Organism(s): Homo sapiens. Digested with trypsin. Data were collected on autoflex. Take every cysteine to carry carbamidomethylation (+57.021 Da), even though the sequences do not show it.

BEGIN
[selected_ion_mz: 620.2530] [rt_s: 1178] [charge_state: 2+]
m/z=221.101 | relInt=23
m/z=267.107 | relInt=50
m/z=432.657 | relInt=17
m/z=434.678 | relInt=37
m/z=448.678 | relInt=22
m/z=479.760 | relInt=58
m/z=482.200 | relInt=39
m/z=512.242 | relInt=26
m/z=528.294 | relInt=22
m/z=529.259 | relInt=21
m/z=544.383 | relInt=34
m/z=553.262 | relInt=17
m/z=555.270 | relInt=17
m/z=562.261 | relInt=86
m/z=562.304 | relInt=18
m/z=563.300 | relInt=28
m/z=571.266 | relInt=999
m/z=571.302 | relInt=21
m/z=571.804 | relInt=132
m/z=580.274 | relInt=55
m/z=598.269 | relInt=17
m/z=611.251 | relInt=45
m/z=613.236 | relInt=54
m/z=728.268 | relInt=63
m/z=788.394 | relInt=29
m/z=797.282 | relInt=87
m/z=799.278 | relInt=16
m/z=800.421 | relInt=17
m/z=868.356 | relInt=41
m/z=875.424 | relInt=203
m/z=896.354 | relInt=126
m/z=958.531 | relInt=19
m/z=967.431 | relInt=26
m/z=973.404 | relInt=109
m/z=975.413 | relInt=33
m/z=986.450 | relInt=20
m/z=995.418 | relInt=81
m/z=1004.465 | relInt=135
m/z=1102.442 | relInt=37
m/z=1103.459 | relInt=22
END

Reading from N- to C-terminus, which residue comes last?
It is lysine (K).

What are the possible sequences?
{"HESQMDS(+79.97)VVK": 0.99}

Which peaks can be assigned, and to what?
- 267.11: b2
- 434.68: y7-H2O++
- 448.68: b8-H3PO4++
- 482.20: b4
- 512.24: y4
- 571.27: p-H3PO4++
- 611.25: p-H2O++
- 613.24: b5
- 728.27: b6
- 788.39: y7-H3PO4
- 797.28: b7-H3PO4
- 868.36: y7-H2O
- 875.42: y8-H3PO4
- 896.35: b8-H3PO4
- 973.40: y8
- 995.42: b9-H3PO4
- 1004.47: y9-H3PO4
- 1102.44: y9

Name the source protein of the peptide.
Receptor expression-enhancing protein 5 (REEP5, Q00765), residues 148 to 157.

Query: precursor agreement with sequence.
Theoretical m/z 620.2574; mass error -7.1 ppm.

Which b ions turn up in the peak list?
b2, b4, b5 and b6.